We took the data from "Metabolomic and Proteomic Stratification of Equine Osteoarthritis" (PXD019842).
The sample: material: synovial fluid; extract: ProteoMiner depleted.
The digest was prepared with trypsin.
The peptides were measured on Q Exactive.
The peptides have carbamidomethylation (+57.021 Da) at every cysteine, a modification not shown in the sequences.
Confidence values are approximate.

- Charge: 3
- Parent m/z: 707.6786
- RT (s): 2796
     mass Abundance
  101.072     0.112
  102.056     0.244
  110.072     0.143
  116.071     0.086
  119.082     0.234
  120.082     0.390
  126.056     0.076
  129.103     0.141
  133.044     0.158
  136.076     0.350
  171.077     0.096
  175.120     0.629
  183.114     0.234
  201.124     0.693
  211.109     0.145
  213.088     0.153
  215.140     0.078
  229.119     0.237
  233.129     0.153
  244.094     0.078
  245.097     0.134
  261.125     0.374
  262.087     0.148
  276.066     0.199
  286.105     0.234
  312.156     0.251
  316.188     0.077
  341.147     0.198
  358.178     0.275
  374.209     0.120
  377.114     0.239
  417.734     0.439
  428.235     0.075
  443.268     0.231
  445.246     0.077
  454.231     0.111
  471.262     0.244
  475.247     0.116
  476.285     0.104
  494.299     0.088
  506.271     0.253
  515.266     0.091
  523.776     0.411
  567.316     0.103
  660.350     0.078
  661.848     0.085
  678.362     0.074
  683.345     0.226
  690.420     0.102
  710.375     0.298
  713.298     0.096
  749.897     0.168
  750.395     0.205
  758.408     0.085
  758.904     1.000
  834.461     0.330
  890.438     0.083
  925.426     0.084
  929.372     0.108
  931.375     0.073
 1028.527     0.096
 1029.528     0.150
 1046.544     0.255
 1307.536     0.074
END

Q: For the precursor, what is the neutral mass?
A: Multiplying (m/z − 1.00728) by 3 gives a neutral mass of 2120.014 Da.

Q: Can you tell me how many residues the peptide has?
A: Residue count: 18.

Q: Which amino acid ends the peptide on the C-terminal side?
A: That is arginine (R).

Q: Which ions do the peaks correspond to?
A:
175.120  y1
834.461  y7
417.734  y7++
475.247  y8++
1046.544  y9
523.776  y9++
661.848  y11++
710.375  y12++
758.904  y13++
229.119  b2
1028.527  y9-H2O
515.266  y9-NH3++
749.897  y13-H2O++
750.395  y13-NH3++
211.109  b2-H2O
312.156  b3-H2O
102.056  a1
201.124  a2
213.088  int DP
233.129  int PY-CO
261.125  int PY
262.087  int TC
276.066  int CD
358.178  int PPY
374.209  int PYI
377.114  int TCD
471.262  int PPYI
683.345  int PPYIPN(deam)
133.044  C(cam) immonium
136.076  Y immonium

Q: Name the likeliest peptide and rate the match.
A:
1. EVTCDPPYIPN(deam)GVYSPRR (prob. 99%)

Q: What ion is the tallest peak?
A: m/z 758.904 is y13++: the last 13 residues (PPYIPNGVYSPRR), charge 2+.

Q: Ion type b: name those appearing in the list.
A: b2.

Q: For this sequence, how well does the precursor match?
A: The calculated m/z comes out at 707.6738, for an error of +6.7 ppm.